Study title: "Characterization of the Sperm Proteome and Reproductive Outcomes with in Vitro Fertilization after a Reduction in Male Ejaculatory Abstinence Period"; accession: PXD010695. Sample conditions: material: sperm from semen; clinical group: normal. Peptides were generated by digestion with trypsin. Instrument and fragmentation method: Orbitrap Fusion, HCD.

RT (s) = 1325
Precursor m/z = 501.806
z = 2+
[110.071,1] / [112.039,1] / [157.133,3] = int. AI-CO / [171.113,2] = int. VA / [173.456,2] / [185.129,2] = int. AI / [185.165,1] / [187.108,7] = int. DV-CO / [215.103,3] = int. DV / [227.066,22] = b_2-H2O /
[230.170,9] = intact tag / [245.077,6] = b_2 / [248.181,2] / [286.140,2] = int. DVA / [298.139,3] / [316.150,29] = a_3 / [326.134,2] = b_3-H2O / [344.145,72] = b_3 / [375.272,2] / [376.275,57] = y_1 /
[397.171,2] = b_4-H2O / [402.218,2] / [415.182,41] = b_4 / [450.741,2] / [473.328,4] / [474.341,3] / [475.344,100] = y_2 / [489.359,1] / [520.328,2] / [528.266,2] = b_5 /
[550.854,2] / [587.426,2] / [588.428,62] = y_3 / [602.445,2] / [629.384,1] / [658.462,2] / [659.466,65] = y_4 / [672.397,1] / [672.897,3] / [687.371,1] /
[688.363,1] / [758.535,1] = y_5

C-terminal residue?
Lysine, K.

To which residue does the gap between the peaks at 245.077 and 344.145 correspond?
The residue mass of valine (V) is 99.068, which matches the gap of 99.068.

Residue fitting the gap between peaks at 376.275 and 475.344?
That is a gap of 99.069, so it matches valine (V) (residue mass 99.068).

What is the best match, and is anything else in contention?
[+42.0106]-SDVAIVK[+229.1629], probability 99%

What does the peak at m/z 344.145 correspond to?
m/z 344.145 is identified as b_3, representing the first 3 residues (SDV), charge 1+.

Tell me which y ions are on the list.
y1, y2, y3, y4 and y5.